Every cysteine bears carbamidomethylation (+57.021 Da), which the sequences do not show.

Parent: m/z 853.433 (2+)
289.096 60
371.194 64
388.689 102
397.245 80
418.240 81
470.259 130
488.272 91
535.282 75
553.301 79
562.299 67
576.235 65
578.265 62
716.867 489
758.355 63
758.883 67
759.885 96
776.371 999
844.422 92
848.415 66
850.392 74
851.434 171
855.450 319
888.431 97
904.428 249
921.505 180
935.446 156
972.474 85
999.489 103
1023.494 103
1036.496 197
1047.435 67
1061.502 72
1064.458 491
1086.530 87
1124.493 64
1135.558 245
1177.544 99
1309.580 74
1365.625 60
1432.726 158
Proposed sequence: SSVPSLVTSADEVSTAR
Reliability: good, 90%
Runners-up: none
Backbone bonds with an ion: 6 of 16; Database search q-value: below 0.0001; Measured neutral mass: 1704.851 Da; Residues whose order the peaks leave open: S1-V3, S5-L6, A10-R17
Peak labels: b4 (371.194), VPSL internal (397.245), b6-H2O (553.301), y14 2+ (716.867), parent-H2O 2+ (844.422), y8 (848.415), y9 (935.446), y10 (1036.496), y11 (1135.558), y14 (1432.726)

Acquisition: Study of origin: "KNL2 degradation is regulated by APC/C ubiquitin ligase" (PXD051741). The material is from Arabidopsis thaliana. Peptides were generated by digestion with trypsin. Measured on maXis.